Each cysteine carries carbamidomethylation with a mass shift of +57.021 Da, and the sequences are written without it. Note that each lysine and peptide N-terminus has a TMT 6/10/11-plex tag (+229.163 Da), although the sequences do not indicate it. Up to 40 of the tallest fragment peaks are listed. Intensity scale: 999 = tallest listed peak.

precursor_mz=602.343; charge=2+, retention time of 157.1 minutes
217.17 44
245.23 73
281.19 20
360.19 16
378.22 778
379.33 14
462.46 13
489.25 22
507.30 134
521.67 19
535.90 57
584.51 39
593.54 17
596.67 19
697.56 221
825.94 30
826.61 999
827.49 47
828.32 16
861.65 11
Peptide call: LQLLEPFD [very high]
Monoisotopic mass: 1202.6750 Da; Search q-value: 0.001; Organism: Mus musculus; Peptide ends: one end was not made by the enzyme; Order not fixed by the main ion series: L1-L3, F7-D8
Peak annotations:
281.19  y(2)
378.22  y(3)
507.30  y(4)
584.51  b(3)
697.56  b(4)
826.61  b(5)
360.19  y(3)-18
489.25  y(4)-18
379.33  y(3)+i
827.49  b(5)+i

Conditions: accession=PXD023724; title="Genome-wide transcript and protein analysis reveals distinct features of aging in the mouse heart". This one is from Mus musculus. Sample conditions: strain: Diversity Outbred; material: heart; mixed in run: 10 mice of ages 6, 12 and 18 months, both sexes. Protease used: trypsin. Acquisition details: instrument Orbitrap Fusion, fragmentation CID. Fragment tolerance: 0.5 m/z.